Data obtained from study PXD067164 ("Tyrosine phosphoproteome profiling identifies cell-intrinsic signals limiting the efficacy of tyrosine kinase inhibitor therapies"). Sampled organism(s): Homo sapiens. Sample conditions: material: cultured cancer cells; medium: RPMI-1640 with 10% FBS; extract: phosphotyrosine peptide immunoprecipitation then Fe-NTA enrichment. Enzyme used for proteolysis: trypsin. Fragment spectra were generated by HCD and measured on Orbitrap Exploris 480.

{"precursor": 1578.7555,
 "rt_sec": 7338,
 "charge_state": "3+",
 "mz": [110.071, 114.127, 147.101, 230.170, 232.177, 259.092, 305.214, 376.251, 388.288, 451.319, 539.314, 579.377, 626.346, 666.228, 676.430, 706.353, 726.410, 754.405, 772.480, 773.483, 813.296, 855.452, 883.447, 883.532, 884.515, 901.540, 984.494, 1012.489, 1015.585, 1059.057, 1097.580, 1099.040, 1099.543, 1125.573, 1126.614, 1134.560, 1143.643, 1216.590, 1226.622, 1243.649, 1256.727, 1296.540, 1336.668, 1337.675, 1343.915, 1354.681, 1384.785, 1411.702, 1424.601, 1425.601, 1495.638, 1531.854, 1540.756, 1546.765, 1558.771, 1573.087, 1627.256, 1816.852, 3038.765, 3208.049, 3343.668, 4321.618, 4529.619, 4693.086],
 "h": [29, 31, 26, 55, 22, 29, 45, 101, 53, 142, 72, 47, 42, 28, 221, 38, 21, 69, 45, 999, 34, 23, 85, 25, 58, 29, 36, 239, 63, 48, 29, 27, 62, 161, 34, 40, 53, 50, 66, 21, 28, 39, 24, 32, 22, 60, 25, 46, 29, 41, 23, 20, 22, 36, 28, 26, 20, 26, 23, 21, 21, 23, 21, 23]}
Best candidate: [+304.2071]-AYSQEEITQGFEETGDTLYAPY[+79.9663]STHFQLQNQPPQK[+304.2071]
Certainty: fairly confident
Competing matches: [+304.2071]-AYSQEEITQGFEETGDTLY[+79.9663]APYSTHFQLQNQPPQK[+304.2071] [doubtful]
Too few site-determining ions to place the modification firmly.
Modified residues: a TMTpro tag on the N-terminus, phosphorylation on Y22 and a TMTpro tag on K35
Monoisotopic mass: 4733.2460 Da
Precursor mass error: -0.3 ppm
Share of listed intensity explained: 81%
Observed mass: 4733.245 Da
Ions assigned for the leading candidate: 773.483 y4 | 1012.489 b6 | 676.430 y3 | 1125.573 b7 | 451.319 y1 | 376.251 b1 | 883.447 b5 | 539.314 b2 | 754.405 b4 | 1226.622 b8 | 1015.585 y6 | 1099.543 y15++ iso1 | 1354.681 b9 | 884.515 y5-NH3 | 1143.643 y7 | 579.377 y2 | 1411.702 b10 | 305.214 whole tag | 626.346 b3 | 1134.560 y16++ | 984.494 a6 | 1126.614 y7-NH3 | 813.296 internal-PY[+79.9663]STHF | 1337.675 b9-H2O iso1 | 1097.580 a7 | 901.540 y5 | 259.092 internal-EE | 110.071 Imm-H | 666.228 internal-PY[+79.9663]STH | 1256.727 y8 | 1558.771 b11 | 1099.040 y15++ | 1816.852 b13 | 1573.087 prec-NH3+++ | 1384.785 y9 | 1336.668 b9-H2O | 855.452 a5 | 1540.756 b11-H2O | 726.410 a4 | 1531.854 y10